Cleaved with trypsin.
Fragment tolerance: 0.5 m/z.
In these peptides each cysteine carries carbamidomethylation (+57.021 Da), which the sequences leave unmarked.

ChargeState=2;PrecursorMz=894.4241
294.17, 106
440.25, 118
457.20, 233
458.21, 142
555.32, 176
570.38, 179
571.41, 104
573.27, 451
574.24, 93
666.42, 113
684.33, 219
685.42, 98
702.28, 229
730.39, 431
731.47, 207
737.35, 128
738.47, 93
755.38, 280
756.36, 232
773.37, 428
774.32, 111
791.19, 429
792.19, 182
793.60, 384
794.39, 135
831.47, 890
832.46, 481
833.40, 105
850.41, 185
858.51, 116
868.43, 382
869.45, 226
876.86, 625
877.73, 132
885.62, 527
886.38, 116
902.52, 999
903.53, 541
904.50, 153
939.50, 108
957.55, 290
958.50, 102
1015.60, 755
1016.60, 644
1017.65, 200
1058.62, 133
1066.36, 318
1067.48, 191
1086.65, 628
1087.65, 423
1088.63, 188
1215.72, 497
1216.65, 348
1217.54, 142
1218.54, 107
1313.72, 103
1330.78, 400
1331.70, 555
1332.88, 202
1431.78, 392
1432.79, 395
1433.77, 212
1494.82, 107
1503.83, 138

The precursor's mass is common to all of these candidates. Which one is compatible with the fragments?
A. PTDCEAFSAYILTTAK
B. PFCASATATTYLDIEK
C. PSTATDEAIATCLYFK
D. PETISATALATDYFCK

Answer: C
Matched b and y ion counts: 0 for A, 0 for B, 21 for C and 5 for D.

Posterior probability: 98%
Fragment assignments: {"294.17": "y2", "440.25": "b5-H2O or y3-NH3", "457.20": "y3", "555.32": "b6-H2O", "570.38": "y4", "573.27": "b6", "574.24": "b6 M+1", "684.33": "b7-H2O", "685.42": "b7-H2O M+1", "702.28": "b7", "730.39": "y5", "731.47": "y5 M+1", "755.38": "b8-H2O", "773.37": "b8", "774.32": "b8 M+1", "831.47": "y6", "832.46": "y6 M+1", "858.51": "a9", "868.43": "b9-H2O", "869.45": "b9-H2O M+1", "885.62": "precursor-H2O 2+", "902.52": "y7", "903.53": "y7 M+1", "939.50": "b10-H2O", "957.55": "b10", "958.50": "b10 M+1", "1015.60": "y8", "1058.62": "b11", "1086.65": "y9", "1087.65": "y9 M+1", "1215.72": "y10", "1216.65": "y10 M+1", "1313.72": "b13-H2O or y11-NH3", "1330.78": "y11", "1331.70": "b13", "1332.88": "b13 M+1", "1431.78": "y12", "1432.79": "y12 M+1", "1494.82": "b14"}